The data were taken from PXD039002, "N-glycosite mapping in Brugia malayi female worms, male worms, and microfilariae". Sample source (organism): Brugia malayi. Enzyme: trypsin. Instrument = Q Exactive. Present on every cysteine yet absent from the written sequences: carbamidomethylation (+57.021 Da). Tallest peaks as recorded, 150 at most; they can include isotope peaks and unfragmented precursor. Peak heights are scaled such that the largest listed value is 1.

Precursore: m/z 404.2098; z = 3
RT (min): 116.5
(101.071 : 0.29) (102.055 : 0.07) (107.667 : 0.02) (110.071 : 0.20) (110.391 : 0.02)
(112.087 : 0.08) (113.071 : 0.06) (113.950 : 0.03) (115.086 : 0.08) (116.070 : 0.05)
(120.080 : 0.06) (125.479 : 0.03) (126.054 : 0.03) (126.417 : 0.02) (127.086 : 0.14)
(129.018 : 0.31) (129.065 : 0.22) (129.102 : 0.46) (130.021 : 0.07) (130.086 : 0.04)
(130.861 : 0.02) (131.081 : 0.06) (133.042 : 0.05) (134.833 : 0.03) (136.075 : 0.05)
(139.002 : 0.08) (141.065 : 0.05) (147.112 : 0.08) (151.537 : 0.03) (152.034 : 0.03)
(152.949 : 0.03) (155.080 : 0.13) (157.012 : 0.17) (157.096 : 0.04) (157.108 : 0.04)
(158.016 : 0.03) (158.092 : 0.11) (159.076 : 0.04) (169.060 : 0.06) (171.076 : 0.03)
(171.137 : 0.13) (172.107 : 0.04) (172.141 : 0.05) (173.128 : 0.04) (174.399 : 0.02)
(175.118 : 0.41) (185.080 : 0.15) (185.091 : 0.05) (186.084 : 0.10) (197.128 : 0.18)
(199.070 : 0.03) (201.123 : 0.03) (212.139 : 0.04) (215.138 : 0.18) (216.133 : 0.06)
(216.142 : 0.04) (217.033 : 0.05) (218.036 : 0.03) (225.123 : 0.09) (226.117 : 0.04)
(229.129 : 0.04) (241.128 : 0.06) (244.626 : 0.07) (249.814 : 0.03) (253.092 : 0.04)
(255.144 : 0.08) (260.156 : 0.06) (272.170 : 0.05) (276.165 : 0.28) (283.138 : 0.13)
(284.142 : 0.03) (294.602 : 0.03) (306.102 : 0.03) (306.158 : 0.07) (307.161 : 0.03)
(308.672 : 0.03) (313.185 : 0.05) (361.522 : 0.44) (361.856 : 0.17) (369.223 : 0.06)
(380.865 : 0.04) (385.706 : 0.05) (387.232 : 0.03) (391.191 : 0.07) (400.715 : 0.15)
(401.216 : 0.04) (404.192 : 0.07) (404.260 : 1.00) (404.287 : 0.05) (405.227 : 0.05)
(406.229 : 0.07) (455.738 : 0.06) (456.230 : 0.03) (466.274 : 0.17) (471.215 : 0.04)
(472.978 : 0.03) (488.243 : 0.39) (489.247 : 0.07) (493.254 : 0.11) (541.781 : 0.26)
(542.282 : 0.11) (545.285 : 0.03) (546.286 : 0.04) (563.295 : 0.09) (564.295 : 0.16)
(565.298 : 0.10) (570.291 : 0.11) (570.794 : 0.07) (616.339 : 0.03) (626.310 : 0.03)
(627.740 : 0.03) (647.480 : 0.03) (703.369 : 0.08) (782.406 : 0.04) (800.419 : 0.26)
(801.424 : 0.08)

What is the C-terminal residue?
R, arginine.

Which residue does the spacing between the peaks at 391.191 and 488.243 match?
Delta = 97.052; match: proline (P) (residue mass 97.053).

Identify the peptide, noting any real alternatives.
AGPGQPSKPSER
Match confidence: 99%
Not ruled out: nothing close

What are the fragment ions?
101.071 is a2 | 102.055 is imm(E) | 112.087 is imm(R-NH3) | 129.065 is b2 | 157.108 is y1-H2O | 158.092 is y1-NH3 | 175.118 is y1 | 226.117 is b3 | 244.626 is y4²⁺ | 255.144 is a4 | 283.138 is b4 | 284.142 is b4 iso1 | 308.672 is y5²⁺ | 313.185 is internal-PSK | 361.522 is y10³⁺ | 361.856 is y10³⁺ iso1 | 391.191 is y3 | 400.715 is y7²⁺ | 401.216 is y7²⁺ iso1 | 455.738 is y8-H2O²⁺ | 456.230 is y8-NH3²⁺ | 471.215 is y4-NH3 | 488.243 is y4 | 489.247 is y4 iso1 | 493.254 is y9²⁺ | 541.781 is y10²⁺ | 542.282 is y10²⁺ iso1 | 570.291 is y11²⁺ | 570.794 is y11²⁺ iso1 | 616.339 is y5 | 626.310 is internal-PSKPSE | 703.369 is y6 | 782.406 is y7-H2O | 800.419 is y7 | 801.424 is y7 iso1